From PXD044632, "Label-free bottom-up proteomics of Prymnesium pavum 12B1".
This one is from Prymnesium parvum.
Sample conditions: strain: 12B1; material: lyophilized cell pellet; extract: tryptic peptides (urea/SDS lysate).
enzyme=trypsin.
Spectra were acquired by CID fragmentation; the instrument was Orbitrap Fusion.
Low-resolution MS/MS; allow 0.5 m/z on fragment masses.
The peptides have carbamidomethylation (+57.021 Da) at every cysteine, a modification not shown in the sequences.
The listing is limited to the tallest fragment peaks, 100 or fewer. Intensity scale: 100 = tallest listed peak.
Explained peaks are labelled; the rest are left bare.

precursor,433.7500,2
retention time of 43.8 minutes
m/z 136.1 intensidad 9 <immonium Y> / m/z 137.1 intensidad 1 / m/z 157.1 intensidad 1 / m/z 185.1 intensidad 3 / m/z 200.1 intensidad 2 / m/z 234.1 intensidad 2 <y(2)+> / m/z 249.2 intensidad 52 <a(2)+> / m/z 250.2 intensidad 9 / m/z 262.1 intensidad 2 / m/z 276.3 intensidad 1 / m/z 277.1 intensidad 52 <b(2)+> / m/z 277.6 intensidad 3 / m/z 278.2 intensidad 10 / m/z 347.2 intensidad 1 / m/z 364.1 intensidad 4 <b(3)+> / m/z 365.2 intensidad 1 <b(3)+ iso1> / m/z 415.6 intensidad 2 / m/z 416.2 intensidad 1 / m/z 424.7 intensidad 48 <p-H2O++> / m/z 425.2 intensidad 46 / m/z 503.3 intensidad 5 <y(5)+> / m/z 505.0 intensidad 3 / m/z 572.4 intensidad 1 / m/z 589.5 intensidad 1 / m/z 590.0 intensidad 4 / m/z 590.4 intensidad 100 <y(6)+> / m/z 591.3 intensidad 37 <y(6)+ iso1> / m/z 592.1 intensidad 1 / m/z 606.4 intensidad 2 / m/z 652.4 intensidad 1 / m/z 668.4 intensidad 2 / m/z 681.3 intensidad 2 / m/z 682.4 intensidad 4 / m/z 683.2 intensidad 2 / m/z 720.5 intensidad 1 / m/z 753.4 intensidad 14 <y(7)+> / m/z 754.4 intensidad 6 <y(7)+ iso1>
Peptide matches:
1. IYSGVLSK - firm, 99%
Modifications: none | Theoretical neutral mass: 865.4909 Da | Precursor error: -6.3 ppm | Explained intensity: 76% | Bonds covered: 4 of 7 | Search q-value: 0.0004 | Organism: Prymnesium parvum | Precursor neutral mass: 865.485 Da | Residues whose order the peaks leave open: G4-L6, S7-K8